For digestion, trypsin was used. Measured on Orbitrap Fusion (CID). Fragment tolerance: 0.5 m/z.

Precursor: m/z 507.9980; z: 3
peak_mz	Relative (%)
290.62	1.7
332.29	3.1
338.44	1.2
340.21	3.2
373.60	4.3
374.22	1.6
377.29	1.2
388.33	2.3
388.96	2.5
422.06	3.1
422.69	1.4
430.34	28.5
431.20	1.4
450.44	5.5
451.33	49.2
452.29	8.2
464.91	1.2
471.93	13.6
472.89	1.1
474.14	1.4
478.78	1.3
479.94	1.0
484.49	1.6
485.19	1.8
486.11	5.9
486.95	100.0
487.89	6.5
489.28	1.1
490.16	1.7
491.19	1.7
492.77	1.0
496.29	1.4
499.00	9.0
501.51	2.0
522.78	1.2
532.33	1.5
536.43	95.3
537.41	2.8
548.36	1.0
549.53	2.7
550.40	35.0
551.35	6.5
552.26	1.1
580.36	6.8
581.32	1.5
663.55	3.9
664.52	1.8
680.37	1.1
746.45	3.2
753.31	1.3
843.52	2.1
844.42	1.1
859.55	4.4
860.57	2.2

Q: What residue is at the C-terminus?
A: Lysine, written K.

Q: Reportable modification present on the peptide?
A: Modified: yes (a TMTpro tag on the N-terminus and a TMTpro tag on K8).

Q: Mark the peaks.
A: y1 +K[+304.2071] 451.33 | y2 +V 550.40 | y3 +L 663.55 | y3 2+ 332.29 | y4 2+ +L 388.96 | b4 746.45 | b5 +L 859.55 | b5 2+ 430.34 | b6 2+ +L 486.95 | b7 2+ +V 536.43 | y6-H2O 2+ 471.93 | y1 M+1 452.29 | y2 M+1 551.35 | y3 M+1 664.52 | b5 M+1 860.57

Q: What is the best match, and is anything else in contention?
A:
1) [+304.2071]-EQIALLVK[+304.2071] | 0.95

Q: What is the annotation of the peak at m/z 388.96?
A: The identity of the m/z 388.96 peak is y4 2+: the last 4 residues (LLVK), charge 2+.

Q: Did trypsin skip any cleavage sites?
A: The peptide contains none.